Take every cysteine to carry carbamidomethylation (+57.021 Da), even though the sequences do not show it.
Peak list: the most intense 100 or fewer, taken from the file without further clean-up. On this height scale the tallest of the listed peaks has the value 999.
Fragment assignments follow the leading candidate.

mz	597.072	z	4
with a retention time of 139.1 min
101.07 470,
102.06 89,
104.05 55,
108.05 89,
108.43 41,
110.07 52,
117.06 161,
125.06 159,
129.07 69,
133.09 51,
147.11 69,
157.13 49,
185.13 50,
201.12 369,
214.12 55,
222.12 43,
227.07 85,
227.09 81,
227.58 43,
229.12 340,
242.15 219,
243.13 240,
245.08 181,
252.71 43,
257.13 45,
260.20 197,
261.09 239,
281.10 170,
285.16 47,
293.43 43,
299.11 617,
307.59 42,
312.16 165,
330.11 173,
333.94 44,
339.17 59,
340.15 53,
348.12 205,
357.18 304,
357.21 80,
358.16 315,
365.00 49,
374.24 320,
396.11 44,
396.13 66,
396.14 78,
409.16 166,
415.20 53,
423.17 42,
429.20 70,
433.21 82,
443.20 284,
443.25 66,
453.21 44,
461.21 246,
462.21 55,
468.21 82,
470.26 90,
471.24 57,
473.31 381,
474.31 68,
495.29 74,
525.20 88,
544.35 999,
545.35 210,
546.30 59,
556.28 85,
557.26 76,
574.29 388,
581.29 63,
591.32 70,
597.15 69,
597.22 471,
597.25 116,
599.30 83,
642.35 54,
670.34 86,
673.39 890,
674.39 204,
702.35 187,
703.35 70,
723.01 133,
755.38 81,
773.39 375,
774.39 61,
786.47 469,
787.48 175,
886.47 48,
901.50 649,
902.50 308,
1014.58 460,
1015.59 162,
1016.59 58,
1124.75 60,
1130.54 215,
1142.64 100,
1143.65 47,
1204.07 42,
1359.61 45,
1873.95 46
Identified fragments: 544.35 (y5) | 673.39 (y6) | 901.50 (y8) | 101.07 (Q immonium) | 786.47 (y7) | 1014.58 (y9) | 574.29 (b5) | 473.31 (y4) | 773.39 (b7) | 201.12 (int(SI)) | 229.12 (int(DI)) | 374.24 (y3) | 358.16 (int(LED)) | 902.50 (y8 isotope) | 357.18 (int(DIQ)) | 443.20 (b4-H2O) | 461.21 (b4) | 243.13 (int(LE)) | 261.09 (b2) | 242.15 (int(LQ)) | 1130.54 (b10) | 545.35 (y5 isotope) | 348.12 (b3) | 674.39 (y6 isotope) | 260.20 (y2) | 702.35 (b6) | 245.08 (int(ED)) | 787.48 (y7 isotope) | 330.11 (b3-H2O) | 1015.59 (y9 isotope) | 1142.64 (y10) | 470.26 (int(DIQL)) | 102.06 (E immonium) | 227.07 (int(ED-H2O)) | 556.28 (b5-H2O) | 433.21 (a4) | 755.38 (b7-H2O) | 357.21 (y3-NH3) | 703.35 (b6 isotope) | 429.20 (int(ALED)) | 147.11 (y1) | 474.31 (y4 isotope) | 443.25 (int(ESIL)) | 774.39 (b7 isotope) | 546.30 (a5) | 1016.59 (y9 2nd isotope) | 471.24 (int(LEDI)) | 104.05 (M immonium) | 214.12 (int(VN)) | 462.21 (b4 isotope) | 340.15 (int(LED-H2O)) | 185.13 (int(AL)) | 157.13 (int(AL-CO)) | 886.47 (b8) | 285.16 (int(AVN)) | 1143.65 (y10 isotope)
Peptide call: MESILQALEDIQLDLEAVNIK, confident
Modifications: none | Chemical formula: C104H177N25O36S | Calculated monoisotopic mass: 2384.2509 Da | Cleavages seen: 18 of 20 | Protein: Testis-specific Y-encoded-like protein 2 (TSPYL2, Q9H2G4) | Residues: 212-232 | Observed mass: 2384.259 Da | Order taken from the database: M1-E2, E9-D10

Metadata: Taxon: Homo sapiens. Sample details: strain: U2OS; material: cells; method: Q Exactive HF. Proteolytic enzyme: trypsin. Fragmented using HCD.